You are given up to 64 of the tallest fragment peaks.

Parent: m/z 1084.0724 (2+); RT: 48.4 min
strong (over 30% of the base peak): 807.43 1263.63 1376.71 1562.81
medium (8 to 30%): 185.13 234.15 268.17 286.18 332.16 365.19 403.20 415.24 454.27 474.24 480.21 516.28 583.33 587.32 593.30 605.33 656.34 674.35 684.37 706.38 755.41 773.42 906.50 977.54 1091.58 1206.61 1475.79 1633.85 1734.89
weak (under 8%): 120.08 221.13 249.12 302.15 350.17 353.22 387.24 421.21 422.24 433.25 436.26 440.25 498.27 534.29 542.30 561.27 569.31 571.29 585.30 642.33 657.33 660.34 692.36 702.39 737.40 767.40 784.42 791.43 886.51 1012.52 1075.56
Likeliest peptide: LATFTASVLGDNAVTLLDMSK
Confidence in the match: secure, 99%
Competing matches: none
Bonds covered: 18 of 20
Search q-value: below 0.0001
Protein match: NADPH-dependent FMN reductase (Celly_3019, F0RCV4)
Residues: 20-40
Protein's organism: Cellulophaga lytica
Precursor neutral mass: 2166.130 Da
Order not shown by the fragments: L1-A2, S20-K21
Peak assignments:
Imm-F	120.08
b2+	185.13
int(TF-CO)	221.13
y2+	234.15
int(TF)	249.12
b3-H2O+	268.17
b3+	286.18
int(TFT-H2O)	332.16
int(TFT)	350.17
y3+	365.19
b4-H2O+	415.24
int(ATFT)	421.21
b4+	433.25
y4+	480.21
b5-H2O+	516.28
b5+	534.29
b6-H2O+	587.32
y5+	593.30
b6+	605.33
b7-H2O+	674.35
b7+	692.36
y6+	706.38
b8-H2O+	773.42
b8+	791.43
y7+	807.43
b9-H2O+	886.51
y8+	906.50
y9+	977.54
precursor-NH3++	1075.56
y10+	1091.58
y11+	1206.61
y12+	1263.63
y13+	1376.71
y14+	1475.79
y15+	1562.81
y16+	1633.85
y17+	1734.89

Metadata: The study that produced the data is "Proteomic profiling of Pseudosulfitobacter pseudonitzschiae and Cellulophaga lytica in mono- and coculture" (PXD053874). The study's record names Cellulophaga lytica and Pseudosulfitobacter pseudonitzschiae. Experimental condition: material: cells from agar colonies; medium: RMAR agar (1.2% agar). The digest was prepared with trypsin. Which instrument and fragmentation? Orbitrap Exploris 480 and HCD.